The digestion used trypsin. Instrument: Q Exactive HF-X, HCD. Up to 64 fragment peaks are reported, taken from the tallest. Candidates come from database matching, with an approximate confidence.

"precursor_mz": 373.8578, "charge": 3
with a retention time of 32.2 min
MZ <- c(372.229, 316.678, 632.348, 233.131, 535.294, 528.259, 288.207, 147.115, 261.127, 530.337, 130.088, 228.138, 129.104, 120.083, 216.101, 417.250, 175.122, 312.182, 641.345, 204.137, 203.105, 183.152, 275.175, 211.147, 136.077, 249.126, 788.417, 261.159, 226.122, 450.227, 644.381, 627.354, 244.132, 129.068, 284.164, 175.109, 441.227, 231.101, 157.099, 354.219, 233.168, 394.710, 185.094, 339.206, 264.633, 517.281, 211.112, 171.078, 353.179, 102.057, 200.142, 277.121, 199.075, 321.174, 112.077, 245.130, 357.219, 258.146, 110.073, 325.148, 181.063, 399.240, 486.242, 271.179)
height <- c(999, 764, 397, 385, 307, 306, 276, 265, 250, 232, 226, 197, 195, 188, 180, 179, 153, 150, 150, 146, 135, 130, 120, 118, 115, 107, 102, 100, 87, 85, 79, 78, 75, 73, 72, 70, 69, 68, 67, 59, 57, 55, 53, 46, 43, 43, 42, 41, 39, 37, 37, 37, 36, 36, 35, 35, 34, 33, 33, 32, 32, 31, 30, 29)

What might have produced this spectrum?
{"TTEFLSEHR": "99%"}

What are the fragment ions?
528.259 is y4, 120.083 is immonium F, 175.122 is y1, 312.182 is y2, 641.345 is y5, 203.105 is b2, 788.417 is y6, 450.227 is y7-18^2, 175.109 is a2, 441.227 is y3, 394.710 is y6^2, 185.094 is b2-18, 264.633 is y4^2, 102.057 is immonium E, 321.174 is y5^2, 110.073 is immonium H

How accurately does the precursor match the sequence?
Calc. m/z 373.8525, error +14.2 ppm.

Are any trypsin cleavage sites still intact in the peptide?
None.

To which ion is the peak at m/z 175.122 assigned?
Ion: y1. m/z: 175.122. Corresponds to the last residue (R), charge 1+.

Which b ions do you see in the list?
b2.